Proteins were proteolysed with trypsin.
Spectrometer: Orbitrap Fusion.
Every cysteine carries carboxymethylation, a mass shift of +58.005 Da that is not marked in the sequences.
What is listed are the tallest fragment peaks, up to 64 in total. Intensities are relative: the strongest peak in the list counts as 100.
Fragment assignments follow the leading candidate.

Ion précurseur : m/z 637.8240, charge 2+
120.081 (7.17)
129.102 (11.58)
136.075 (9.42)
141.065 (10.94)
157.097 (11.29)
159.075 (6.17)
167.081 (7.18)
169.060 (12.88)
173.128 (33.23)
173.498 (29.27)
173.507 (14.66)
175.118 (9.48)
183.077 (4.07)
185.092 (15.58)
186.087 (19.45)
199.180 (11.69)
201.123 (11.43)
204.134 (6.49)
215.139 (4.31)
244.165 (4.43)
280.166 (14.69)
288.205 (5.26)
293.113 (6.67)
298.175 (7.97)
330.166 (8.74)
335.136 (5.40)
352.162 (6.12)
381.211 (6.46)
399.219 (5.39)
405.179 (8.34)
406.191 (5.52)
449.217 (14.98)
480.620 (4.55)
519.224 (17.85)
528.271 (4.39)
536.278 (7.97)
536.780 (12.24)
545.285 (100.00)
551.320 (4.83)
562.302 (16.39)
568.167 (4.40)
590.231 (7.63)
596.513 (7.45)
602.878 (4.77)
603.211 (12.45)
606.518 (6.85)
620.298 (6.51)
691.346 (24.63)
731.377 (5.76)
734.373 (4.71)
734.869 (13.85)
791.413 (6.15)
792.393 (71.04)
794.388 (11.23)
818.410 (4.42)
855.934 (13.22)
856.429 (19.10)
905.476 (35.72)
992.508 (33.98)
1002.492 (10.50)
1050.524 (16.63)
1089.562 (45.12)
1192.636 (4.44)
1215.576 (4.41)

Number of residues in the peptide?
Its length is 11 residues.

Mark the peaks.
mz,ion
175.118,y1
288.205,y2
449.217,y3
562.302,y4
691.346,y5
792.393,y6
905.476,y7
992.508,y8
1089.562,y9
545.285,y9²⁺
186.087,b2
536.278,y9-H2O²⁺
169.060,b2-NH3
352.162,b4-H2O
157.097,internal PS-CO
167.081,internal PS-H2O
173.128,internal SL-CO
185.092,internal PS
201.123,internal SL
215.139,internal LT
280.166,internal PSL-H2O
298.175,internal PSL

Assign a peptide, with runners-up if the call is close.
{"ANPSLTELCLR": "99%"}

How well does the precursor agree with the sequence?
The error is -0.1 ppm, given a calculated m/z of 637.8241.

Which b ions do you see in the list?
b2.

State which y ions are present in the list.
y1, y2, y3, y4, y5, y6, y7, y8 and y9.

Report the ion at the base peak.
The peak at m/z 545.285 is assigned to y9²⁺, which represents the last 9 residues (PSLTELCLR), charge 2+.